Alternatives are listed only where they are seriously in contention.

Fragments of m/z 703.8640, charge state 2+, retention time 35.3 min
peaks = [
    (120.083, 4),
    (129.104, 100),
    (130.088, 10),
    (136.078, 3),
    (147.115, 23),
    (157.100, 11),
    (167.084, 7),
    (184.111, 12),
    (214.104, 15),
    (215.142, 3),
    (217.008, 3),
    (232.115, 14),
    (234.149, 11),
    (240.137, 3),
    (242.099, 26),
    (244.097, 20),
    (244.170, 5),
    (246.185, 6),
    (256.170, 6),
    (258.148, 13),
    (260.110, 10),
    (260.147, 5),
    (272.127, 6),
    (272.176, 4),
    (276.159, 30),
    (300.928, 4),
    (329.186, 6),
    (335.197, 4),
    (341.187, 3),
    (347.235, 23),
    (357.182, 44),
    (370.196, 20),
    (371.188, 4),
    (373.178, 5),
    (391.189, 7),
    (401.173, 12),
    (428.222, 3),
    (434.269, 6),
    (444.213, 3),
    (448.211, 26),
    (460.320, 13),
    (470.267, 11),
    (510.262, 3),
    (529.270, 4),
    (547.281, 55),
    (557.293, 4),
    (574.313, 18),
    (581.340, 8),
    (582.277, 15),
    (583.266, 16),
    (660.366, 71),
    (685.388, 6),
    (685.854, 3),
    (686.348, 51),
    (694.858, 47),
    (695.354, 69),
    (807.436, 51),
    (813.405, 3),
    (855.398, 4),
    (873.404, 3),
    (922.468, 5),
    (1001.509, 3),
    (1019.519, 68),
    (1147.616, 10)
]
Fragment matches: 120.083 [immonium F], 129.104 [y1-H2O], 130.088 [y1-NH3], 147.115 [y1], 232.115 [a2], 242.099 [b2-H2O], 246.185 [y2], 260.110 [b2], 341.187 [KPD internal], 347.235 [y3], 370.196 [b3-H2O], 434.269 [y4], 510.262 [y9++], 574.313 [y10++], 581.340 [y5], 582.277 [b5-H2O], 583.266 [b5-NH3], 694.858 [p-H2O++], 695.354 [p-NH3++], 807.436 [y7], 922.468 [y8], 1001.509 [y9-H2O], 1019.519 [y9], 1147.616 [y10]
Interpretation: QMKPDPEFSTVK
Confidence in the match: confident
Elemental formula: C62H99N15O20S | Calculated mass: 1405.6912 Da | Precursor error: +15.8 ppm | Matched intensity: 53% | Bonds covered: 9 of 11 | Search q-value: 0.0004 | Neutral mass: 1405.713 Da

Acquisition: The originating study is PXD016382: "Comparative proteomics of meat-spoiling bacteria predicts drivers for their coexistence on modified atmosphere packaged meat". Sample conditions: material: bacterial cells; medium: meat simulation medium; time: exponential growth phase. Digestion: trypsin. Measured on Q Exactive HF-X (HCD).